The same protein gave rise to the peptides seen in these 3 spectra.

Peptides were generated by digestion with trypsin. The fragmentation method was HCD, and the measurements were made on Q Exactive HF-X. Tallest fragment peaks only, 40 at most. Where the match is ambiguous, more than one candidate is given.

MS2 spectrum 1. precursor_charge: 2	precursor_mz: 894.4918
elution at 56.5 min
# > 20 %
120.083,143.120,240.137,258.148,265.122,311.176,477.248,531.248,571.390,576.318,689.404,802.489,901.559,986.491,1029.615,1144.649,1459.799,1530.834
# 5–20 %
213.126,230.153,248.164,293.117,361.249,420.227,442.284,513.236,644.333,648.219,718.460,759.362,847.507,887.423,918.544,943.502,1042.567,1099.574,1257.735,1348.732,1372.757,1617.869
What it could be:
- [+57.0215]-LSASDIDQVILVGGSTR 0.85
Interpreted peaks:
  143.120 a1
  230.153 a2
  240.137 b2-H2O
  258.148 b2
  311.176 b3-H2O
  420.227 y4
  477.248 y5
  513.236 b5-H2O
  531.248 b5
  576.318 y6
  644.333 b6
  689.404 y7
  759.362 b7
  802.489 y8
  887.423 b8
  901.559 y9
  986.491 b9
  1029.615 y10
  1099.574 b10
  1144.649 y11
  1257.735 y12
  1372.757 y13
  1459.799 y14
  1530.834 y15
  1617.869 y16

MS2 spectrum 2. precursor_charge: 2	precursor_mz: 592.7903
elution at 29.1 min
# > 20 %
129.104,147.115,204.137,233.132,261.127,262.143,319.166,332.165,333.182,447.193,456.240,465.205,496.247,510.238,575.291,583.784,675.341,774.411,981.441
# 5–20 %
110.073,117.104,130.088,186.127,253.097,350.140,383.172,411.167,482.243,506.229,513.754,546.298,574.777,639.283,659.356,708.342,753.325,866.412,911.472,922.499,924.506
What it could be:
- GTDHVENIDGK 0.99
Interpreted peaks:
  110.073 H immonium
  129.104 y1-H2O
  130.088 y1-NH3
  147.115 y1
  186.127 y2-H2O
  204.137 y2
  319.166 y3
  383.172 a4
  411.167 b4
  456.240 y8++
  482.243 a5
  510.238 b5
  513.754 y9++
  546.298 y5
  583.784 parent-H2O++
  639.283 b6
  675.341 y6
  753.325 b7
  774.411 y7
  866.412 b8
  911.472 y8
  981.441 b9

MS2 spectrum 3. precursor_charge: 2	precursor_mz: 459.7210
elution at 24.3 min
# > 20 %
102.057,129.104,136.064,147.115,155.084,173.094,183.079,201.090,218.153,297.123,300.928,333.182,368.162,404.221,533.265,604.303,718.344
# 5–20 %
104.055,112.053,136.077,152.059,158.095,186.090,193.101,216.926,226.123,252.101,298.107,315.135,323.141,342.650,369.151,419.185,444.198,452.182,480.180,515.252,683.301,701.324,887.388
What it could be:
- EANAEADAK 0.99
Interpreted peaks:
  102.057 a1
  129.104 y1-H2O
  147.115 y1
  158.095 AN-CO internal
  173.094 a2
  183.079 b2-H2O
  186.090 AN internal
  201.090 b2
  218.153 y2
  297.123 b3-H2O
  298.107 b3-NH3
  315.135 b3
  333.182 y3
  368.162 b4-H2O
  404.221 y4
  515.252 y5-H2O
  533.265 y5
  604.303 y6
  701.324 y7-NH3
  718.344 y7

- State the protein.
  Chaperone protein DnaK (dnaK, A0A1D2KP24, Brochothrix thermosphacta).

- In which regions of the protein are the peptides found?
  GTDHVENIDGK (72-82), LSASDIDQVILVGGSTR (299-315), EANAEADAK (490-498).

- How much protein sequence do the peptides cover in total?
  6% of the protein: 37 of 612 residues.